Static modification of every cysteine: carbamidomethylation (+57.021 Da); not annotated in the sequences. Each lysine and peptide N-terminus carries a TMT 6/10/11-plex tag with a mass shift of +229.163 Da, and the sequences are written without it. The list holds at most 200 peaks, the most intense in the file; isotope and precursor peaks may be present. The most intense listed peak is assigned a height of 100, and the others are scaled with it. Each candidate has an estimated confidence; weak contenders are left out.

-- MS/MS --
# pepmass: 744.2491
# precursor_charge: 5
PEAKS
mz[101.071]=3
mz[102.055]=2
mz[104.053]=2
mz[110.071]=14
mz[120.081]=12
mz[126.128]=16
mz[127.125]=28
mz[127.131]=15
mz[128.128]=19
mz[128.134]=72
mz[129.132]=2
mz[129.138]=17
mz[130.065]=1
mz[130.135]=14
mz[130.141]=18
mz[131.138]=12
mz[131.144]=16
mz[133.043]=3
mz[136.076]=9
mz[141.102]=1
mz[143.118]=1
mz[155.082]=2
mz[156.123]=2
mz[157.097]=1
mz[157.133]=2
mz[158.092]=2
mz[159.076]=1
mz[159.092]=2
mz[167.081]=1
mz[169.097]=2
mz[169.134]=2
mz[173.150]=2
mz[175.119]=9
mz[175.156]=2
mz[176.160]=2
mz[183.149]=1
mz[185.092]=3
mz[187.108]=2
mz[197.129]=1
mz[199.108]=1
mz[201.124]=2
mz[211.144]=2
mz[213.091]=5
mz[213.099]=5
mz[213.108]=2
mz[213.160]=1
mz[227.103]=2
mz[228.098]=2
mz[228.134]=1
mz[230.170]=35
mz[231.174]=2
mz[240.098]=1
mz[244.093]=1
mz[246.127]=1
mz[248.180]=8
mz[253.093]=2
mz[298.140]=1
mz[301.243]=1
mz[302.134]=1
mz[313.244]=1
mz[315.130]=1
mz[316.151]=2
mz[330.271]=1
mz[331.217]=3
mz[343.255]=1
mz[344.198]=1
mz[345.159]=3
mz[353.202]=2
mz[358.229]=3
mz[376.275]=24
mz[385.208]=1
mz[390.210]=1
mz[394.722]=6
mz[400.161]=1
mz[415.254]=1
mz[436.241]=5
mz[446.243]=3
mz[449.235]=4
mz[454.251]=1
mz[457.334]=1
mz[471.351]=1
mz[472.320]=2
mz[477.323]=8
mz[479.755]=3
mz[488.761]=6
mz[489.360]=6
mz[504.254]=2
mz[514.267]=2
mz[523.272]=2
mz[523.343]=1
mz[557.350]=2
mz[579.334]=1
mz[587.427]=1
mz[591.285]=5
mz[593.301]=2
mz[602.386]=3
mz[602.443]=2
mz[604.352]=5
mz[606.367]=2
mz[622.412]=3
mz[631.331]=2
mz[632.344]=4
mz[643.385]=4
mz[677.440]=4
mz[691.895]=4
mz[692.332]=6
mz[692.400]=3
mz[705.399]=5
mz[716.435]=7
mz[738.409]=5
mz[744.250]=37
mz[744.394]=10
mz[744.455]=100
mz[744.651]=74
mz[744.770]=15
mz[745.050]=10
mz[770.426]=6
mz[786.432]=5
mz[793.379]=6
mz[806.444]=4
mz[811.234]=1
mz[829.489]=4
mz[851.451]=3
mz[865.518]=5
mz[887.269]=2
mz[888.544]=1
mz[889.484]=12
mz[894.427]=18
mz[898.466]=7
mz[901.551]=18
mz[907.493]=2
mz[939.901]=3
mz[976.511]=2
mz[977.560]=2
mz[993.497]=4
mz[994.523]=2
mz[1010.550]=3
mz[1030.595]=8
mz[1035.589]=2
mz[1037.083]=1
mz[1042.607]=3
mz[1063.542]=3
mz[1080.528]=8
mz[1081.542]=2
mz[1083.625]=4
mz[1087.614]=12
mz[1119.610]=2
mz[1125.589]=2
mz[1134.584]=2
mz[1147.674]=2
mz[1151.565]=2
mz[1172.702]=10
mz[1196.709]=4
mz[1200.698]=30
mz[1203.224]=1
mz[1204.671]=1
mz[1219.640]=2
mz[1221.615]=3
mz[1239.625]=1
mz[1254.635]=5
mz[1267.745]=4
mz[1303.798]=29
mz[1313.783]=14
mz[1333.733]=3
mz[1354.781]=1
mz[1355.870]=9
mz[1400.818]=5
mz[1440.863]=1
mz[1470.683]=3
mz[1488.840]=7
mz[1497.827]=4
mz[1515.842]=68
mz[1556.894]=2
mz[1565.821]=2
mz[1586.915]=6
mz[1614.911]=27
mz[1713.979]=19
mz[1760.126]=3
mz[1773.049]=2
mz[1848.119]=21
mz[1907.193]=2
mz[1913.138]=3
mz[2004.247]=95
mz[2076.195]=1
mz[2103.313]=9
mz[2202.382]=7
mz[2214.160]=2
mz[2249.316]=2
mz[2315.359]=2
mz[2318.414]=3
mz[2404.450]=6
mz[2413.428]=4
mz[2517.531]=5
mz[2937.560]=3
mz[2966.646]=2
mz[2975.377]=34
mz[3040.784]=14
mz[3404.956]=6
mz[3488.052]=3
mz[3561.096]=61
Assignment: KAQDEGLLSDVVPFKVPGKDTVTK (prob. 99%)
Modifications: only the fixed ones
Bonds covered: 17 of 23
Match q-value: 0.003
Peaks accounted for: Q immonium = 101.071 | E immonium = 102.055 | F immonium = 120.081 | tag reporter = 126.128 | tag reporter = 127.125 | tag reporter = 127.131 | tag reporter = 128.128 | tag reporter = 128.134 | tag reporter = 129.132 | tag reporter = 129.138 | tag reporter = 130.135 | tag reporter = 130.141 | tag reporter = 131.138 | tag reporter = 131.144 | PG internal = 155.082 | VP-CO internal = 169.134 | VP internal = 197.129 | LS internal = 201.124 | whole tag = 230.170 | whole tag 13C = 231.174 | QD internal = 244.093 | LSD-H2O internal = 298.140 | SDV internal = 302.134 | AQD internal = 315.130 | LSD internal = 316.151 | VPF internal = 344.198 | y1+ = 376.275 | KV internal = 457.334 | y2+ = 477.323 | b1+ = 587.427 | PFK internal = 602.386 | y4+ = 677.440 | precursor^5 = 744.250 | precursor^5 13C = 744.455 | precursor^5 13C2 = 744.651 | b4+ = 901.551 | b5+ = 1030.595 | b6+ = 1087.614 | a7+ = 1172.702 | b7+ = 1200.698 | y8+ = 1303.798 | b8+ = 1313.783 | b9+ = 1400.818 | b10-H2O+ = 1497.827 | b10+ = 1515.842 | y23-H2O++ = 1556.894 | a11+ = 1586.915 | b11+ = 1614.911 | b12+ = 1713.979 | y10+ = 1760.126 | y11+ = 1907.193 | y12+ = 2004.247 | y13+ = 2103.313 | y14+ = 2202.382 | b15+ = 2315.359 | y16+ = 2404.450 | y17+ = 2517.531 | b20+ = 3040.784

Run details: Species of origin: Homo sapiens. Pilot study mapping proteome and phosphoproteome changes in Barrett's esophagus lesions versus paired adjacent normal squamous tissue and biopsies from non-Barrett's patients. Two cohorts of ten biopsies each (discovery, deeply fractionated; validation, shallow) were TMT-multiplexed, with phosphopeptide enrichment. Sample details: material: esophageal biopsy; multiplexed: Barrett's esophagus, paired adjacent normal and non-Barrett's control biopsies. Enzyme used for proteolysis: trypsin. Instrument = Q Exactive HF-X. Peaks come from MaxQuant's processed lists, in which most multiply charged fragments are given as 1+.